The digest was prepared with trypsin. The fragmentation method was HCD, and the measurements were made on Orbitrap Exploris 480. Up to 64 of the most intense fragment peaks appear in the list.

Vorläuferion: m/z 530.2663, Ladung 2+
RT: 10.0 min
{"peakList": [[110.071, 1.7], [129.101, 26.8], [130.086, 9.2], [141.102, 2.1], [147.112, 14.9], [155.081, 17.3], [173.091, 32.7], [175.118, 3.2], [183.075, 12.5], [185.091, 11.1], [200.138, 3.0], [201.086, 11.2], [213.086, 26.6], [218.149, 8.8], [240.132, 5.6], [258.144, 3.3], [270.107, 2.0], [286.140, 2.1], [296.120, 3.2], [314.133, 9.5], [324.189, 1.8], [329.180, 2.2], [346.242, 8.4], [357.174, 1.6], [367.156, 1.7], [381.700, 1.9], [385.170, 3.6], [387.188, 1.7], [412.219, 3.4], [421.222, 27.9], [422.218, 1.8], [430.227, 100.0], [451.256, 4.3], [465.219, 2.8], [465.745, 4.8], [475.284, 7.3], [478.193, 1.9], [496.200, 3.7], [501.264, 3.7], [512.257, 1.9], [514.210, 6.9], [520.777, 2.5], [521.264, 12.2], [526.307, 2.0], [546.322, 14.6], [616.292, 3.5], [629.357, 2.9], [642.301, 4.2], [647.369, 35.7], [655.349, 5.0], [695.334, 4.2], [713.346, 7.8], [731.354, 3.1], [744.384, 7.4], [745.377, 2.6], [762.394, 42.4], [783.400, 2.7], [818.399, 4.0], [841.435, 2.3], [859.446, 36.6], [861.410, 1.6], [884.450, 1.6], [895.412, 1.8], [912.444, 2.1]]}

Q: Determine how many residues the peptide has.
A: 10 residues in total.

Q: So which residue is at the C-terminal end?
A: It is lysine (K).

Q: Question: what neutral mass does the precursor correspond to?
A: Computed: 1058.518 Da. Method: (m/z − 1.00728) × 2.

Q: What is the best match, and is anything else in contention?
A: EAPDTAEKAK, 99%

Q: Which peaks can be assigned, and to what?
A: 147.112 y(1), 218.149 y(2), 346.242 y(3), 475.284 y(4), 546.322 y(5), 647.369 y(6), 324.189 y(6) 2+, 762.394 y(7), 381.700 y(7) 2+, 859.446 y(8), 430.227 y(8) 2+, 465.745 y(9) 2+, 201.086 b(2), 514.210 b(5), 129.101 y(1)-H2O, 130.086 y(1)-NH3, 200.138 y(2)-H2O, 629.357 y(6)-H2O, 744.384 y(7)-H2O, 841.435 y(8)-H2O, 421.222 y(8)-H2O 2+, 183.075 b(2)-H2O, 496.200 b(5)-H2O, 895.412 b(9)-H2O, 173.091 a(2), 521.264 parent-H2O 2+, 185.091 int(PD-CO), 213.086 int(PD), 240.132 int(EK-H2O), 258.144 int(EK), 296.120 int(PDT-H2O), 314.133 int(PDT), 329.180 int(AEK), 385.170 int(APDT), 642.301 int(PDTAEK)

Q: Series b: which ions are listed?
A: b2 and b5.

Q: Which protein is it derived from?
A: Coiled-coil domain-containing protein 124 (CCDC124, Q96CT7), residues 112 to 121.

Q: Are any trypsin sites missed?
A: 1 in total, after K8.